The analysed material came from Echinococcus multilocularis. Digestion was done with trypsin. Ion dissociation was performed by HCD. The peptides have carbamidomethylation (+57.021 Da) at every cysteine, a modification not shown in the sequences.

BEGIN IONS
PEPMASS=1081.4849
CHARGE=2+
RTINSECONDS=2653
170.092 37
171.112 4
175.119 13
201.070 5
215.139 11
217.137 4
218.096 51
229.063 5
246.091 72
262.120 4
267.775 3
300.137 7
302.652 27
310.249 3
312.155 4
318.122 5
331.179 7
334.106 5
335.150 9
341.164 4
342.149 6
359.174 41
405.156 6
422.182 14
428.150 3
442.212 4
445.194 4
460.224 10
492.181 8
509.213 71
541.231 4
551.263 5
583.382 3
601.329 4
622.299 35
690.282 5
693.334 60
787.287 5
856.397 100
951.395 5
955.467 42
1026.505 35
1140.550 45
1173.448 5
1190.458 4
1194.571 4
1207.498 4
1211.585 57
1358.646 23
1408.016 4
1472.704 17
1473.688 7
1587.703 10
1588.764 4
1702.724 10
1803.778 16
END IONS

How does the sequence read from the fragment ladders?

With m/z 1081.4849 and charge 2+, the precursor has a neutral mass of 2160.955 Da.

y series, read from the C-terminus, beginning at water plus a proton (19.018):
y1 175.119: +156.101 = R
y2 335.150: +160.031 = C(+57.02)
y3 422.182: +87.032 = S
y4 509.213: +87.031 = S
y5 622.299: +113.086 = L/I
y6 693.334: +71.035 = A
y7 856.397: +163.063 = Y
y8 955.467: +99.070 = V
y9 1026.505: +71.038 = A
y10 1140.550: +114.045 = N
y11 1211.585: +71.035 = A
y12 1358.646: +147.061 = F
y13 1472.704: +114.058 = N
End of the y ladder to MH+: 689.26 = unidentified residues

With a proton (1.007) as the starting point, the b ladder from the N-terminus reads:
b2 246.091: +245.084 = possibly M + N (order not shown)
b3 359.174: +113.083 = L/I
b4 460.224: +101.050 = T
b6 690.282: +230.058 = perhaps D + D
b8 951.395: +261.113 = possibly F + N (order not shown)
b ion 1207.498: +256.103 = perhaps Q + Q

These steps get as far as [gap 245.084]LT[gap 230.058]NFANAVYALSSCR, leaving the gaps open. L = Leu or Ile.

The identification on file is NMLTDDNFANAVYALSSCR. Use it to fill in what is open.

Gap 245.084 -> NM (245.083)
Gap 230.058 -> DD (230.054)
Peptide mass: 2160.957 Da (calculated).

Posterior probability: 99%
Marked peaks:
mz,ion
175.119,y(1)
335.150,y(2)
422.182,y(3)
509.213,y(4)
622.299,y(5)
693.334,y(6)
856.397,y(7)
955.467,y(8)
1026.505,y(9)
1140.550,y(10)
1211.585,y(11)
1358.646,y(12)
1472.704,y(13)
1587.703,y(14)
1803.778,y(16)
246.091,b(2)
359.174,b(3)
460.224,b(4)
690.282,b(6)
951.395,b(8)
1207.498,b(11)
318.122,y(2)-NH3
405.156,y(3)-NH3
492.181,y(4)-NH3
1194.571,y(11)-NH3
229.063,b(2)-NH3
341.164,b(3)-H2O
342.149,b(3)-NH3
442.212,b(4)-H2O
787.287,b(7)-NH3
218.096,a(2)
331.179,a(3)
171.112,int(AV)
215.139,int(LT)
262.120,int(NF)
445.194,int(LTDD)